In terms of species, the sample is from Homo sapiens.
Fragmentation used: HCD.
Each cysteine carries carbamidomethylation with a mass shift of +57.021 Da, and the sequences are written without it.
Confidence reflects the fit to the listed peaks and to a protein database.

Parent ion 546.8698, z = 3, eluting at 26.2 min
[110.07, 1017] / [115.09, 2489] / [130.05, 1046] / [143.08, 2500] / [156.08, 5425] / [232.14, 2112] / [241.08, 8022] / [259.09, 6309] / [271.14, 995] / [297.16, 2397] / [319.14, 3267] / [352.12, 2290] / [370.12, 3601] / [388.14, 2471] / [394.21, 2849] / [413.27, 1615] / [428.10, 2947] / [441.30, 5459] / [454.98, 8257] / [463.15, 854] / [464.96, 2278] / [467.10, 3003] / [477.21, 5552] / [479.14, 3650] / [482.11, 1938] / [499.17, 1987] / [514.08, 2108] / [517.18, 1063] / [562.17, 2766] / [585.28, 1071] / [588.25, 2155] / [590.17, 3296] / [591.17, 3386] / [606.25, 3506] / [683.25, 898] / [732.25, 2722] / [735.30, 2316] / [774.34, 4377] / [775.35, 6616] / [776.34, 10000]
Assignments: 110.07 H immonium, 156.08 y1, 241.08 b2-H2O, 259.09 b2, 319.14 y2, 370.12 b3-H2O, 388.14 b3, 477.21 y4, 499.17 b4-H2O, 517.18 b4, 588.25 y5-H2O, 606.25 y5, 735.30 y6
Candidates: {"EEEEEEEEEGTYH": "99%"}
Formula: C66H91N15O34; Mass error: +1.4 ppm; Intensity explained: 36%; Cleavages seen: 8 of 12; Protein: Zinc finger protein 428 (ZNF428, Q96B54); Precursor neutral mass: 1637.588 Da